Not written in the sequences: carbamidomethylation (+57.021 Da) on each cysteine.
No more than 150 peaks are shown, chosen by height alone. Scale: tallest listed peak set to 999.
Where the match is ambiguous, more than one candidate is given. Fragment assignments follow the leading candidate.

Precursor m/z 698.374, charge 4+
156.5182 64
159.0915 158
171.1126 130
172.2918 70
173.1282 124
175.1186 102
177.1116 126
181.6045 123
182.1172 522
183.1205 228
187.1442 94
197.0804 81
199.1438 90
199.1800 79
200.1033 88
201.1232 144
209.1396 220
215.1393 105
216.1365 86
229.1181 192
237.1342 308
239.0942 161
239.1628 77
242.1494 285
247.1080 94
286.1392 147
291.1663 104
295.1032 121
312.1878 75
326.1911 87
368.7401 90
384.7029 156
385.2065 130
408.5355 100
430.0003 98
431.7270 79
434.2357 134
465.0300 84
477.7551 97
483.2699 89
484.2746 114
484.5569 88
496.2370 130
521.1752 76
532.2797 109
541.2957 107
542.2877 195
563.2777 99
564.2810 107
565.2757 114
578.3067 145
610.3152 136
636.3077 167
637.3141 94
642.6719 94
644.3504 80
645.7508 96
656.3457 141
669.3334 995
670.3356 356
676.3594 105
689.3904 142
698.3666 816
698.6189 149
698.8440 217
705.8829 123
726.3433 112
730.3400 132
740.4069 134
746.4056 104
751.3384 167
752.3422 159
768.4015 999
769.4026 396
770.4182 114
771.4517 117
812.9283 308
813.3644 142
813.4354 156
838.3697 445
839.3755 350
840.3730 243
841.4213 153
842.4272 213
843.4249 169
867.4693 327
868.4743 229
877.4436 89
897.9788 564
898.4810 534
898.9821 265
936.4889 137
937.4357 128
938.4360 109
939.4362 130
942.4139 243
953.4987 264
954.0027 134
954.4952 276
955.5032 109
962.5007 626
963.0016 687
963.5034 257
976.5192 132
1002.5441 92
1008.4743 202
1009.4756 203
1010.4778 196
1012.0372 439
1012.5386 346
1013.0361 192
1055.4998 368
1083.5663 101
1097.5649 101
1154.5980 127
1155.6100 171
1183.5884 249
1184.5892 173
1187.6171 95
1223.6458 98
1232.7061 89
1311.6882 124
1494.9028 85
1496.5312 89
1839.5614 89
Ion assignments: GL internal (171.1126), VV internal (199.1438), EV-CO internal (201.1232), a2 (209.1396), EV internal (229.1181), b2 (237.1342), GEV internal (286.1392), y3 (291.1663), b7++ (384.7029), GEVV internal (385.2065), b8++ (434.2357), b4 (483.2699), y15+++ (542.2877), y6 (563.2777), y12++ (656.3457), b6 (669.3334), b6 iso1 (670.3356), precursor++++ (698.3666), precursor++++ iso1 (698.6189), y13++ (705.8829), y7 (726.3433), a7 (740.4069), y14-H2O++ (746.4056), b7 (768.4015), b7 iso1 (769.4026), y15++ (812.9283), y8 (813.3644), y15++ iso1 (813.4354), b8 (867.4693), b8 iso1 (868.4743), y17++ (897.9788), y17++ iso1 (898.4810), y17++ iso2 (898.9821), y9 (942.4139), y18-H2O++ (953.4987), y18-H2O++ iso1 (954.0027), y18++ (962.5007), y18++ iso1 (963.0016), y18++ iso2 (963.5034), y19++ (1012.0372), y19++ iso1 (1012.5386), y19++ iso2 (1013.0361), y10 (1055.4998), y22++ (1154.5980), y11 (1183.5884), y11 iso1 (1184.5892), y12 (1311.6882)
Call: HVVFGEVVEGLDVVKKIESYGSQSGK
Confidence: 99%
Chemical formula: C125H200N32O40
Intensity explained: 55%
Bond coverage: 16 of 25
Measured neutral mass: 2789.467 Da
Residues the ladder does not order: H1-V2, V3-F4, G5-E6, G10-L11, D12-V13, G21-Q23, S24-K26

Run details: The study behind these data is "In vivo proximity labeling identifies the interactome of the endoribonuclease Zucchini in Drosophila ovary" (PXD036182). organism=Drosophila melanogaster. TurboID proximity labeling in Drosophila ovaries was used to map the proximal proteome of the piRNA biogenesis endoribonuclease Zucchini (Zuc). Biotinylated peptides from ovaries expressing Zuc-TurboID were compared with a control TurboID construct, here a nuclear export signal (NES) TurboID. Sample details: material: ovary; extract: streptavidin-enriched biotinylated peptides. Protein digestion was performed with trypsin. Acquired on Orbitrap Eclipse with HCD.